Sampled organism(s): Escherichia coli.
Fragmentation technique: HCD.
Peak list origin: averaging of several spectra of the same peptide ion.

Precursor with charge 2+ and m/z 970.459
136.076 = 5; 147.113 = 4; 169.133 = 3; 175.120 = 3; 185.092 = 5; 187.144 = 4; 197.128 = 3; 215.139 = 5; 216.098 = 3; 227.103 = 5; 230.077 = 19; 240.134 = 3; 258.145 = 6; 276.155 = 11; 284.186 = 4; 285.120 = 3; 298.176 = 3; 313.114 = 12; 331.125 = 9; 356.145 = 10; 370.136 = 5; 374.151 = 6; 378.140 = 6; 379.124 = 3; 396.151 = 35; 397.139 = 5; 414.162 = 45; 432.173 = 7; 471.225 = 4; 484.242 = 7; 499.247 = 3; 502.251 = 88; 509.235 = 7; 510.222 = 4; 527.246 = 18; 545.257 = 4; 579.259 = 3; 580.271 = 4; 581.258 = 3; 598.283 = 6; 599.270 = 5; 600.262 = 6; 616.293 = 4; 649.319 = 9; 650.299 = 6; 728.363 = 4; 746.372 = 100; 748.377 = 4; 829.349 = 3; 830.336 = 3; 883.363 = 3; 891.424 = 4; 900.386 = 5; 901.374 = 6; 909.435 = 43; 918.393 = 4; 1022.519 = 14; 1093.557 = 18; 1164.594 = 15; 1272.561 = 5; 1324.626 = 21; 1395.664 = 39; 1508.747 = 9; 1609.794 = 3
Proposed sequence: DNTTIAC[Carbamidomethyl]AALYPFPEEK - confident, 99%
Calculated mass: 1938.9033 Da | Protein match: Amino-acid acetyltransferase (argA, P0A6C5) | Location: 343-359 | Organism: Escherichia coli
Assigned peaks:
* 746.372 = y6
* 502.251 = y4
* 414.162 = b4-H2O
* 909.435 = y7
* 1395.664 = y12
* 1324.626 = y11
* 230.077 = b2
* 527.246 = b5-H2O
* 1093.557 = y9
* 1164.594 = y10
* 1022.519 = y8
* 313.114 = b3-H2O
* 276.155 = y2
* 356.145 = internal PEE
* 649.319 = y5
* 331.125 = b3
* 1508.747 = y13
* 432.173 = b4
* 484.242 = y4-H2O
* 600.262 = internal PFPEE
* 258.145 = y2-H2O
* 598.283 = b6-H2O
* 374.151 = internal AC[Carbamidomethyl]AA
* 901.374 = b9-NH3
* 136.076 = immonium Y
* 227.103 = internal PE
* 900.386 = b9-H2O
* 215.139 = internal TI
* 599.270 = b6-NH3
* 728.363 = y6-H2O
* 471.225 = internal PFPE
* 918.393 = b9
* 187.144 = internal TI-CO
* 891.424 = y7-H2O
* 147.113 = y1
* 616.293 = b6
* 545.257 = b5
* 1609.794 = y14
* 830.336 = b8-NH3
* 216.098 = internal NT
* 197.128 = internal TI-H2O
* 829.349 = b8-H2O